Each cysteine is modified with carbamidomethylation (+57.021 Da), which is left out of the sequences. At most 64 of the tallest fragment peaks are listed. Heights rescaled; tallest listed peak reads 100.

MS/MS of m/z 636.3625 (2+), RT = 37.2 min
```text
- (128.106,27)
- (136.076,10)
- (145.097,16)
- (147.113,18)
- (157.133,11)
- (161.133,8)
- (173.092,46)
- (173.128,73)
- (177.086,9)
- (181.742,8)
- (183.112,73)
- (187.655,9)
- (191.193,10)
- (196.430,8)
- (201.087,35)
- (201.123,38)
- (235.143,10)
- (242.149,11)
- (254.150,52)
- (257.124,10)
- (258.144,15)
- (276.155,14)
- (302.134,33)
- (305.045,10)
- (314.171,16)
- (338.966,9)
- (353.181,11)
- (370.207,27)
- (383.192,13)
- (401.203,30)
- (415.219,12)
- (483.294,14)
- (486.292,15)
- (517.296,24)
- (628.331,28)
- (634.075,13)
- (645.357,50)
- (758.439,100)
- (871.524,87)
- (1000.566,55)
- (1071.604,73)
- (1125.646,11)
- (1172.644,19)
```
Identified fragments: 147.113 -> y1+ +K, 276.155 -> y2+ +E, 517.296 -> y4+ +QI, 645.357 -> y5+ +Q, 758.439 -> y6+ +I, 871.524 -> y7+ +I, 1000.566 -> y8+ +E, 1071.604 -> y9+ +A, 1172.644 -> y10+ +T, 201.123 -> b2+ +VT, 401.203 -> b4+ +AE, 258.144 -> y2-H2O+, 628.331 -> y5-NH3+, 183.112 -> b2-H2O+, 254.150 -> b3-H2O+, 383.192 -> b4-H2O+, 173.128 -> a2+, 145.097 -> internal TA-CO, 173.092 -> internal TA, 201.087 -> internal AE, 242.149 -> internal IQ, 257.124 -> internal QQ, 302.134 -> internal TAE, 314.171 -> internal AEI, 370.207 -> internal IQQ, 415.219 -> internal TAEI, 483.294 -> internal IIQQ
Possible identities:
1. VTAEIIQQIEK - confident
Calculated monoisotopic mass: 1270.7133 Da | Precursor mass error: -2.2 ppm | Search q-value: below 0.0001 | Source protein: Hydrogenase maturation protease (Fjoh_3909, A5FCZ1) | Protein positions: 155-165 | Organism: Flavobacterium johnsoniae | Neutral mass: 1270.710 Da | Order taken from the database: Q8-I9

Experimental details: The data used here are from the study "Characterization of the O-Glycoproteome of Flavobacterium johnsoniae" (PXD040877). Sample from Flavobacterium johnsoniae UW101. The sample: strain: UW101; extract: SDS-PAGE gel bands, trypsin digest. Protease: trypsin. Measurements were performed with Orbitrap Fusion Lumos as the instrument.